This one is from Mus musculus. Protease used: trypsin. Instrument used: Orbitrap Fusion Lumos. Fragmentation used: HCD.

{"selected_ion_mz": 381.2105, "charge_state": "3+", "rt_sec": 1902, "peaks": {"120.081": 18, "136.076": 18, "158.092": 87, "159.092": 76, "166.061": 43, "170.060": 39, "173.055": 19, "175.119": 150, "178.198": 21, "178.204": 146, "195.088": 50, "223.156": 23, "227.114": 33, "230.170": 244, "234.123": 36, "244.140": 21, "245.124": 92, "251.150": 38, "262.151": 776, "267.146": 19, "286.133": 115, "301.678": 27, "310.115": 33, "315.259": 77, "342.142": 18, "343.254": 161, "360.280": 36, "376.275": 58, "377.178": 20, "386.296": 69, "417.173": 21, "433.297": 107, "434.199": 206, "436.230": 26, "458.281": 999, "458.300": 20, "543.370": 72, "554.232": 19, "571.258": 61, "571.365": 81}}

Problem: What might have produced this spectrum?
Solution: [+229.1629]-LDLHGDSR (confident)

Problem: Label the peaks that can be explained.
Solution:
mz,ion
158.092,y1-NH3
173.055,internal GD
175.119,y1
195.088,internal HG
223.156,internal LH-CO
230.170,cleaved tag
244.140,y2-H2O
245.124,y2-NH3
251.150,internal LH
262.151,y2
286.133,y5 2+
310.115,internal HGD
315.259,a1
343.254,b1
377.178,y3
417.173,y4-NH3
434.199,y4
458.281,b2
543.370,a3
554.232,y5-NH3
571.258,y5
571.365,b3

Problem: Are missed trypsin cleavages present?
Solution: There are none.